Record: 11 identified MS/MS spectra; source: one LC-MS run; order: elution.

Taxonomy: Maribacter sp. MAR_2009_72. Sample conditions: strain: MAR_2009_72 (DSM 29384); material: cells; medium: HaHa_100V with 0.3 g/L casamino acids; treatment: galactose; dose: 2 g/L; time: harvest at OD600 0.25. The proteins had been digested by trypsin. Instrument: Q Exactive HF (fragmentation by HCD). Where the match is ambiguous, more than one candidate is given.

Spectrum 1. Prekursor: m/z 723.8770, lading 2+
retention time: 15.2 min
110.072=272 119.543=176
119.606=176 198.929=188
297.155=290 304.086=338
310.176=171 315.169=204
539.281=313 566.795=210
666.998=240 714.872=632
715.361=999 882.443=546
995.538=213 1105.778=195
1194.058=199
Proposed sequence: QSVHLAENVHQGK (confidence 90%)
Chemical formula: C61H99N21O20; Matched intensity: 63%; Residues whose order the peaks leave open: Q1-V3, A6-K13
Marked peaks:
m/z 715.361: precursor-NH3++
m/z 714.872: precursor-H2O++
m/z 882.443: y8+
m/z 297.155: b3-H2O+
m/z 110.072: Imm-H
m/z 995.538: y9+
m/z 566.795: y10++
m/z 315.169: b3+

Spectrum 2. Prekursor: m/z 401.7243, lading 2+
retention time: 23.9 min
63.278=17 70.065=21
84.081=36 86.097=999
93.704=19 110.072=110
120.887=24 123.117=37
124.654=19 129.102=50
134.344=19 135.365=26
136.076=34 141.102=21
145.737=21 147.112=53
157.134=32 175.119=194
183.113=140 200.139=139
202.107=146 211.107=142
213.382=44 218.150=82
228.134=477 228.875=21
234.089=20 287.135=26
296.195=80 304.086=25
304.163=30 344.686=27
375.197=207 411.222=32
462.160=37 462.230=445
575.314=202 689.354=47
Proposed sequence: LNISAER (confidence 99%)
Chemical formula: C33H59N11O12; Matched intensity: 72%; Residues whose order the peaks leave open: none
Marked peaks:
m/z 86.097: Imm-L/I
m/z 228.134: b2+
m/z 462.230: y4+
m/z 375.197: y3+
m/z 575.314: y5+
m/z 175.119: y1+
m/z 211.107: b2-NH3+
m/z 200.139: a2+
m/z 689.354: y6+
m/z 411.222: b4-NH3+
m/z 304.163: y2+
m/z 287.135: y2-NH3+

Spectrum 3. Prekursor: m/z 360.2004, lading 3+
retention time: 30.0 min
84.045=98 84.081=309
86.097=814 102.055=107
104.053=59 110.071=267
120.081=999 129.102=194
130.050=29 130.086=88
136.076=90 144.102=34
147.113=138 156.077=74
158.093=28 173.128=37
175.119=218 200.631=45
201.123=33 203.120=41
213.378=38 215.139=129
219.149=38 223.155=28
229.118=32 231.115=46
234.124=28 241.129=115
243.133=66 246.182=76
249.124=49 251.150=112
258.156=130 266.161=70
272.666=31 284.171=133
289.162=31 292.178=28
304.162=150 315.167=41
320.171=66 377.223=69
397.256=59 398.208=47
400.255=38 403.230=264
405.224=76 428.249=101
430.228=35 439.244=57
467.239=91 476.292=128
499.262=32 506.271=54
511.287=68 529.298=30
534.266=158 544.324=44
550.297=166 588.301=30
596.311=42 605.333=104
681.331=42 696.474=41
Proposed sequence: KGEITFVER (confidence 95%)
Chemical formula: C48H79N13O15; Matched intensity: 55%; Residues whose order the peaks leave open: K1-E3
Marked peaks:
m/z 120.081: Imm-F
m/z 86.097: Imm-L/I
m/z 84.081: Imm-K-NH3
m/z 403.230: y3+
m/z 175.119: y1+
m/z 550.297: y4+
m/z 304.162: y2+
m/z 215.139: int(IT)
m/z 102.055: Imm-E
m/z 428.249: b4+
m/z 84.045: Imm-E-H2O
m/z 467.239: y8-NH3++
m/z 511.287: b5-H2O+
m/z 243.133: int(EI)
m/z 249.124: int(TF)
m/z 315.167: b3+
m/z 400.255: a4+
m/z 201.123: int(VE-CO)
m/z 229.118: int(VE)
m/z 529.298: b5+
m/z 158.093: y1-NH3+
Probable second peptide in the scan: TRFEFLHK [z=3] - y1+ 147.113, b2+ 258.156, y2+ 284.171, y3+ 397.256, b3+ 405.224, b4+ 534.266, y4+ 544.324, b5+ 681.331

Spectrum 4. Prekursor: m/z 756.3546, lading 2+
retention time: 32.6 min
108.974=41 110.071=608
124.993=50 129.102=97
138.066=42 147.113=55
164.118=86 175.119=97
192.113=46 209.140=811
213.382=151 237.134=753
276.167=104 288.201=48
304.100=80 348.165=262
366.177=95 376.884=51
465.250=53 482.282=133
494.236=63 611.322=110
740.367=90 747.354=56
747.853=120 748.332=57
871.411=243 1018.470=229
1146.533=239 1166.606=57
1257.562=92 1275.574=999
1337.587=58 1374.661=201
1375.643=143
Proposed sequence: HVEQFMEEGHLR (confidence 99%)
Chemical formula: C65H98N20O20S; Matched intensity: 83%; Residues whose order the peaks leave open: G9-H10
Marked peaks:
m/z 1275.574: y10+
m/z 209.140: a2+
m/z 237.134: b2+
m/z 110.071: Imm-H
m/z 348.165: b3-H2O+
m/z 871.411: y7+
m/z 1146.533: y9+
m/z 1018.470: y8+
m/z 1374.661: y11+
m/z 482.282: y4+
m/z 747.853: precursor-NH3++
m/z 611.322: y5+
m/z 175.119: y1+
m/z 366.177: b3+
m/z 1257.562: y10-H2O+
m/z 740.367: y6+
m/z 494.236: b4+
m/z 1337.587: b11+
m/z 747.354: precursor-H2O++
m/z 465.250: y4-NH3+
m/z 288.201: y2+

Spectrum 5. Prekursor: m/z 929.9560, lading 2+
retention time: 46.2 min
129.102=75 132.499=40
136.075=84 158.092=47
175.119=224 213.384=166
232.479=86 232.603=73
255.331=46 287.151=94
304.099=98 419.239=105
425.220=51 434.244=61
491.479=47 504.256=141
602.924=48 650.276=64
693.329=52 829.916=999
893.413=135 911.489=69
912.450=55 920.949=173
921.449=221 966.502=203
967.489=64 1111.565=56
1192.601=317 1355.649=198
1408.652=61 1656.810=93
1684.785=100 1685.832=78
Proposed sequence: AEFRYPEGSNSGLYLR (confidence 90%)
Chemical formula: C83H123N23O26; Matched intensity: 69%; Residues whose order the peaks leave open: A1-E2, F3-R4, P6-E7, G8-L13, Y14-L15
Marked peaks:
m/z 829.916: y14++
m/z 1192.601: y11+
m/z 175.119: y1+
m/z 921.449: precursor-NH3++
m/z 966.502: y9+
m/z 1355.649: y12+
m/z 920.949: precursor-H2O++
m/z 504.256: b4+
m/z 893.413: b7+
m/z 1684.785: b15+
m/z 1656.810: a15+
m/z 136.075: Imm-Y
m/z 1408.652: b13+
m/z 434.244: y3-NH3+
m/z 158.092: y1-NH3+

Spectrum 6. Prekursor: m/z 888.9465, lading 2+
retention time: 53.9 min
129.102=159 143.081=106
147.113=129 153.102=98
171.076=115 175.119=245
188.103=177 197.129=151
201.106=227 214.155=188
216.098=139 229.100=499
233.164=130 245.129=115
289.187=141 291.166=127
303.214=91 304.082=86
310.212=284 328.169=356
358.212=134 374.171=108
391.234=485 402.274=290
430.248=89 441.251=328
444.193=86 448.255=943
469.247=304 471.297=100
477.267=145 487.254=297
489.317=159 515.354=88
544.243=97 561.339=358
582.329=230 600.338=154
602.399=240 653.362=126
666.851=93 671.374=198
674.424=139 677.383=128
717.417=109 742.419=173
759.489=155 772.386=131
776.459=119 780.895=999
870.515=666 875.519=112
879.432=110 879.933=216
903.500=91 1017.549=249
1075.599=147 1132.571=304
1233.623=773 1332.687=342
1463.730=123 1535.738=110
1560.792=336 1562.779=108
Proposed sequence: QIEDSEAEVVSISVSGK (confidence 90%)
Chemical formula: C74H125N19O31; Matched intensity: 10%; Residues whose order the peaks leave open: Q1-I2, E3-E6, A7-E8, S11-I12, S13-V14, S15-G16
Marked peaks:
m/z 879.933: precursor-H2O++
m/z 214.155: a2+
m/z 129.102: y1-H2O+
m/z 1075.599: y11+
m/z 477.267: y5+
m/z 147.113: y1+
m/z 677.383: y7+
m/z 291.166: y3+
m/z 875.519: y9+
m/z 1535.738: y15+

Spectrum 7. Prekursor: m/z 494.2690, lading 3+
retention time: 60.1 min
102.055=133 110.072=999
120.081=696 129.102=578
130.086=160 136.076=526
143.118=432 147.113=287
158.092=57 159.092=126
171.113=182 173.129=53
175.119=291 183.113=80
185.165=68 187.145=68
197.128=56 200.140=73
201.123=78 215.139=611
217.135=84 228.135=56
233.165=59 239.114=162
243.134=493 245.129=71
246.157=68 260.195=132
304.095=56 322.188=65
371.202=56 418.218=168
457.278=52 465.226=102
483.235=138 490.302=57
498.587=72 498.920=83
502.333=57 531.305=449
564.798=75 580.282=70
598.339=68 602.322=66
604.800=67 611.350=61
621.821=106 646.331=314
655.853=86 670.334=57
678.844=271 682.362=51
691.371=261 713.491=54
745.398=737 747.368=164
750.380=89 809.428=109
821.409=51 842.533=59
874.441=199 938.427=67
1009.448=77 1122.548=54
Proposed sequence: VADTDHELLNLLK (confidence 90%)
Chemical formula: C65H109N17O22; Matched intensity: 32%; Residues whose order the peaks leave open: T4-D5, L8-N10
Marked peaks:
m/z 110.072: Imm-H
m/z 129.102: y1-H2O+
m/z 143.118: a2+
m/z 147.113: y1+
m/z 691.371: y12++
m/z 171.113: b2+
m/z 130.086: y1-NH3+
m/z 102.055: Imm-E
m/z 260.195: y2+
m/z 655.853: y11++
m/z 598.339: y10++
m/z 187.145: y3++
m/z 842.533: y7+
m/z 490.302: y8++
m/z 713.491: y6+
m/z 682.362: y12-H2O++

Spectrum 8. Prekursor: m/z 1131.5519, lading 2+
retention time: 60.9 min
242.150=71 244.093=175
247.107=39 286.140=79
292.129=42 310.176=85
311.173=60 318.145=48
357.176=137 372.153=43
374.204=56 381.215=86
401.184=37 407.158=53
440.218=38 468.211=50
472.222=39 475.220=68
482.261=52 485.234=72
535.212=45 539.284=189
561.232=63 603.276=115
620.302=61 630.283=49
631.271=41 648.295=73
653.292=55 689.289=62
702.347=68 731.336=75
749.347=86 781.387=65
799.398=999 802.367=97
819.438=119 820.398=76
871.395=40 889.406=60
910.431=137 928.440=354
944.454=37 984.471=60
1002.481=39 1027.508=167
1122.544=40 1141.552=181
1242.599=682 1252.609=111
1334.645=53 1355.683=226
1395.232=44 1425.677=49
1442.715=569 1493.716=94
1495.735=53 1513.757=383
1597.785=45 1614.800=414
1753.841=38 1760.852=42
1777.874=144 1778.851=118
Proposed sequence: AGIDQYTASITNVEPYGTAYK (confidence 99%)
Chemical formula: C101H152N24O35; Matched intensity: 83%; Residues whose order the peaks leave open: A1-I3, Y20-K21
Marked peaks:
m/z 799.398: y7+
m/z 1242.599: y11+
m/z 1442.715: y13+
m/z 1614.800: y15+
m/z 1513.757: y14+
m/z 928.440: y8+
m/z 1355.683: y12+
m/z 539.284: y5+
m/z 1141.552: y10+
m/z 244.093: int(DQ)
m/z 1027.508: y9+
m/z 1777.874: y16+
m/z 357.176: b4+
m/z 910.431: y8-H2O+
m/z 802.367: b8-H2O+
m/z 749.347: b7+
m/z 381.215: y3+
m/z 310.176: y2+
m/z 286.140: int(GID)
m/z 731.336: b7-H2O+
m/z 648.295: b6+
m/z 485.234: b5+
m/z 242.150: b3+
m/z 702.347: y6+
m/z 781.387: y7-H2O+
m/z 620.302: a6+
m/z 889.406: b9-H2O+
m/z 653.292: int(PYGTAY)
m/z 1334.645: b13+
m/z 407.158: int(DQY)
m/z 1495.735: y14-H2O+
m/z 482.261: y4+
m/z 468.211: b5-NH3+
m/z 1425.677: y13-NH3+
m/z 630.283: b6-H2O+
m/z 318.145: int(PYG)
m/z 1597.785: y15-NH3+
m/z 292.129: int(QY)
m/z 1760.852: y16-NH3+
m/z 631.271: b6-NH3+
m/z 1122.544: precursor-H2O++
m/z 1002.481: b10-H2O+
m/z 944.454: y17-H2O++

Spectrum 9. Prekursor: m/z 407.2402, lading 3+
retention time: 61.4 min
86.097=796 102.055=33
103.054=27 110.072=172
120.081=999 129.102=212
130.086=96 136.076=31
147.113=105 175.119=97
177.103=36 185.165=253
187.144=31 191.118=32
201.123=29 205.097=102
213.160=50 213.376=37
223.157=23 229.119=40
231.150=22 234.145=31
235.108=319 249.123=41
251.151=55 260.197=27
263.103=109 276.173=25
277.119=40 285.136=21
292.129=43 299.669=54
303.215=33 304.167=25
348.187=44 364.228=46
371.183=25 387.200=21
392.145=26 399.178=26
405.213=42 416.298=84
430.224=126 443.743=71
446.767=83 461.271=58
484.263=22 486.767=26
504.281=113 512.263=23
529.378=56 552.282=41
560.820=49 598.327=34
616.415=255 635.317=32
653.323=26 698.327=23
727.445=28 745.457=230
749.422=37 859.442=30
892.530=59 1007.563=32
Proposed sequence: VLDFESILKR (confidence 99%)
Chemical formula: C56H94N14O16; Matched intensity: 67%; Residues whose order the peaks leave open: none
Marked peaks:
m/z 120.081: Imm-F
m/z 86.097: Imm-L/I
m/z 235.108: int(DF-CO)
m/z 616.415: y5+
m/z 185.165: a2+
m/z 745.457: y6+
m/z 504.281: y8++
m/z 263.103: int(DF)
m/z 175.119: y1+
m/z 416.298: y3+
m/z 446.767: y7++
m/z 892.530: y7+
m/z 529.378: y4+
m/z 213.160: b2+
m/z 560.820: y9++
m/z 364.228: y6-H2O++
m/z 249.123: int(FE-CO)
m/z 277.119: int(FE)
m/z 229.119: int(LD)
m/z 102.055: Imm-E
m/z 303.215: y2+
m/z 1007.563: y8+
m/z 201.123: int(SI)
m/z 727.445: y6-H2O+
m/z 392.145: int(DFE)
Probable second peptide in the scan: KFEFTIGGFHLNSK [z=4] - y1+ 147.113, y2+ 234.145, b2+ 276.173, y3+ 348.187, b3+ 405.213, y4+ 461.271, b4+ 552.282, y8+ 859.442

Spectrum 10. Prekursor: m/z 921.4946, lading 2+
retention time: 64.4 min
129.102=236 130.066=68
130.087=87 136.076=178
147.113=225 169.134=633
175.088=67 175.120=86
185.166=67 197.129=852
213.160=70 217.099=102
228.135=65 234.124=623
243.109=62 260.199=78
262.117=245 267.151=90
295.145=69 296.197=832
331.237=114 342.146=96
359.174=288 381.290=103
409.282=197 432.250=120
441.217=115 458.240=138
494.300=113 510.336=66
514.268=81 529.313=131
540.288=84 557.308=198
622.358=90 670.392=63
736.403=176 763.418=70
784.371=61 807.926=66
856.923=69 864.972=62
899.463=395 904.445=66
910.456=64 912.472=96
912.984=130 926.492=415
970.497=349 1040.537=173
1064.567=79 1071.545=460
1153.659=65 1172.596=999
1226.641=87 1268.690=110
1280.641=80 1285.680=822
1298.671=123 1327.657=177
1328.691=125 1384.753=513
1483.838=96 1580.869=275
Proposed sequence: NFPVVITTAYNQYALK (confidence 95%)
Chemical formula: C87H132N20O24; Matched intensity: 81%; Residues whose order the peaks leave open: N1-F2
Marked peaks:
m/z 1172.596: y10+
m/z 197.129: int(PV)
m/z 296.197: int(PVV)
m/z 1285.680: y11+
m/z 169.134: int(PV-CO)
m/z 234.124: a2+
m/z 1384.753: y12+
m/z 1071.545: y9+
m/z 926.492: b9-NH3+
m/z 899.463: y7+
m/z 970.497: y8+
m/z 359.174: b3+
m/z 1580.869: y14+
m/z 262.117: b2+
m/z 129.102: y1-H2O+
m/z 147.113: y1+
m/z 557.308: b5+
m/z 409.282: int(PVVI)
m/z 136.076: Imm-Y
m/z 736.403: y6+
m/z 458.240: b4+
m/z 529.313: a5+
m/z 912.984: precursor-NH3++
m/z 441.217: b4-NH3+
m/z 331.237: y3+
m/z 494.300: y4+
m/z 342.146: b3-NH3+
m/z 1483.838: y13+
m/z 622.358: y5+
m/z 130.087: y1-NH3+
m/z 540.288: b5-NH3+
m/z 260.199: y2+
m/z 213.160: int(VI)
m/z 185.166: int(VI-CO)
m/z 670.392: b6+
m/z 243.109: int(NQ)

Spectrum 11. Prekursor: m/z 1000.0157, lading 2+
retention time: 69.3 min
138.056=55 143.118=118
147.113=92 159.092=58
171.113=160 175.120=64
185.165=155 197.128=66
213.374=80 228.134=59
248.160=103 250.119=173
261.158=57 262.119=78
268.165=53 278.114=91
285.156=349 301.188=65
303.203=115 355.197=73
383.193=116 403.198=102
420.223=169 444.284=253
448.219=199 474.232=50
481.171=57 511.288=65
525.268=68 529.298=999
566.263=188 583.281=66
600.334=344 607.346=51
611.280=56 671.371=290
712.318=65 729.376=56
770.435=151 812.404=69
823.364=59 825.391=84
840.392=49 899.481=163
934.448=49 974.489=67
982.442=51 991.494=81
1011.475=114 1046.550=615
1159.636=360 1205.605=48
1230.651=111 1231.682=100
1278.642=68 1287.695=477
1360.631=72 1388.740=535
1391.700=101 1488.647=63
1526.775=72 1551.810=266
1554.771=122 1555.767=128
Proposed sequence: GLNYYTGAIFEVAAPEGVK (confidence 99%)
Chemical formula: C93H139N21O28; Matched intensity: 66%; Residues whose order the peaks leave open: G1-L2, G7-A8, P15-E16, G17-V18
Marked peaks:
m/z 529.298: y5+
m/z 1046.550: y10+
m/z 1388.740: y14+
m/z 1287.695: y13+
m/z 1159.636: y11+
m/z 285.156: b3+
m/z 600.334: y6+
m/z 671.371: y7+
m/z 1551.810: y15+
m/z 448.219: b4+
m/z 250.119: int(NY-CO)
m/z 420.223: a4+
m/z 899.481: y9+
m/z 171.113: b2+
m/z 770.435: y8+
m/z 143.118: a2+
m/z 383.193: int(PEGV)
m/z 303.203: y3+
m/z 147.113: y1+
m/z 278.114: int(NY)
m/z 991.494: precursor-NH3++
m/z 511.288: y5-H2O+
m/z 228.134: int(LN)
m/z 823.364: b8-NH3+
m/z 261.158: int(IF)
m/z 611.280: b5+
m/z 840.392: b8+
Probable second peptide in the scan: RYDNYIWPAVLYPVTK [z=2] - y2+ 248.160, y4+ 444.284, y5+ 607.346, b6+ 825.391, b12+ 1554.771